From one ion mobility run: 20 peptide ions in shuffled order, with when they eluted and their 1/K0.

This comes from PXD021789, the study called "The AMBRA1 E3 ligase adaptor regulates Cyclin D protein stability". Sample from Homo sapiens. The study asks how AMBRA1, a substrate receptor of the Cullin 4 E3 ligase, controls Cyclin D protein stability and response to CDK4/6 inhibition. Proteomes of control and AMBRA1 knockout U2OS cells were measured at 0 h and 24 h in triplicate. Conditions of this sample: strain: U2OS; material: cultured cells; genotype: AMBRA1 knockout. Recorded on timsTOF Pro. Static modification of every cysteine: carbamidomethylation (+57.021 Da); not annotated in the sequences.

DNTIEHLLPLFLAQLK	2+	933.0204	40.8	1.167
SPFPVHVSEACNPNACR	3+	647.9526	15.2	0.862
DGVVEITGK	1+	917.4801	10.3	1.266
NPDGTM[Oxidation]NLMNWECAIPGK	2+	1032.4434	24.7	1.195
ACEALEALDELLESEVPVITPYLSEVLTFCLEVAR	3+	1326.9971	47.1	1.243
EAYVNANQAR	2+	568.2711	5.1	0.881
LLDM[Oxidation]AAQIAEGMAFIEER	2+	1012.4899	25.9	1.202
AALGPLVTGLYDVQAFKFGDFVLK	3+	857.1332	39.1	1.098
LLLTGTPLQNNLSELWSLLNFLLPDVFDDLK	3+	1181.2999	47.3	1.172
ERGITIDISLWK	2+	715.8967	25.6	1.012
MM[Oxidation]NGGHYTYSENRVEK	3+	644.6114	6.2	0.902
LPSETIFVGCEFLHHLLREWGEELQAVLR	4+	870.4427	46.9	1.050
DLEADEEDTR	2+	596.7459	6.4	0.922
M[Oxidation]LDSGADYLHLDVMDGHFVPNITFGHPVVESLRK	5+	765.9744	30.4	1.004
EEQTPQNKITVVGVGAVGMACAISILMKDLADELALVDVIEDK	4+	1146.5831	47.1	1.125
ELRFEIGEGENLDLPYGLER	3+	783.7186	28.9	0.916
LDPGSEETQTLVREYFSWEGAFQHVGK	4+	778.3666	34.3	0.990
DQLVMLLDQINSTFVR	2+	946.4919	39.1	1.147
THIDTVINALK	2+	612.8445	18.1	0.955
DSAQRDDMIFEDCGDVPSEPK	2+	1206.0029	18.7	1.251